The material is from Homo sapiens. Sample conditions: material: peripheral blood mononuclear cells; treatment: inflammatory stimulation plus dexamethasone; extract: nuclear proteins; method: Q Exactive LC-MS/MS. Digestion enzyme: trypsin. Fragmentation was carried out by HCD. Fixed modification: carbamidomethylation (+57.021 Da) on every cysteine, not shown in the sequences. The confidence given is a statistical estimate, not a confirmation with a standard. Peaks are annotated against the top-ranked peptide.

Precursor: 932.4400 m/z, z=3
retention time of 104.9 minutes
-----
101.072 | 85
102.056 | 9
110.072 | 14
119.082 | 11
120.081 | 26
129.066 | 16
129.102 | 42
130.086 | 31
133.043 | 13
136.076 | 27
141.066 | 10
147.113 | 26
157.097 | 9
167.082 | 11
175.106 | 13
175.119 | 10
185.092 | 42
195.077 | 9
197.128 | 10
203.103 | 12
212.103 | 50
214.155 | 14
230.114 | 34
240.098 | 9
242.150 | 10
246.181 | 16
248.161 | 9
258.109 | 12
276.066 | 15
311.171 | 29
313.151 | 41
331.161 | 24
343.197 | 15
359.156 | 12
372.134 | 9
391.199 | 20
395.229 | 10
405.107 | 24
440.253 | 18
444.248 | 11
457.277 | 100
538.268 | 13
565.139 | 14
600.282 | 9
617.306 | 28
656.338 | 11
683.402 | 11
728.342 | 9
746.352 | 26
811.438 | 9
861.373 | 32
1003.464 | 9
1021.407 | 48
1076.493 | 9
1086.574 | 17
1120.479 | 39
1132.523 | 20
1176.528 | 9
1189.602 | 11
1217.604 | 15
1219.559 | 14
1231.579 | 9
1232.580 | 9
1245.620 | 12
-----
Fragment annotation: y1 at 147.113, y2 at 246.181, y4 at 457.277, y5 at 617.306, y6 at 746.352, y7 at 861.373, y8 at 1021.407, y9 at 1120.479, y10 at 1219.559, y21^2 at 1232.580, b2 at 203.103, b3 at 331.161, b4 at 444.248, b8 at 811.438, b10 at 1086.574, b11 at 1217.604, y1-H2O at 129.102, y1-NH3 at 130.086, y3-NH3 at 343.197, y4-NH3 at 440.253, y5-NH3 at 600.282, y6-H2O at 728.342, b2-H2O at 185.092, b3-H2O at 313.151, a2 at 175.106, internal PN at 212.103, internal QL-CO at 214.155, internal TQ at 230.114, internal QE-H2O at 240.098, internal QL at 242.150, internal QE at 258.109, internal CD at 276.066, internal PNV at 311.171, internal TQE at 359.156, internal CPN at 372.134, internal CDE at 405.107, internal CDEC at 565.139, imm. Q at 101.072, imm. E at 102.056, imm. F at 120.081, imm. C(cam) at 133.043
Possible peptides:
#1 TTQLGPGRFQMTQEVVCDECPNVK selected as M+1, probability 90%
PTMs: only the fixed ones; Formula: C116H188N34O40S3; Calculated mass: 2793.2884 Da; Intensity explained: 78%; Observed mass: 2794.298 Da (M+1 peak)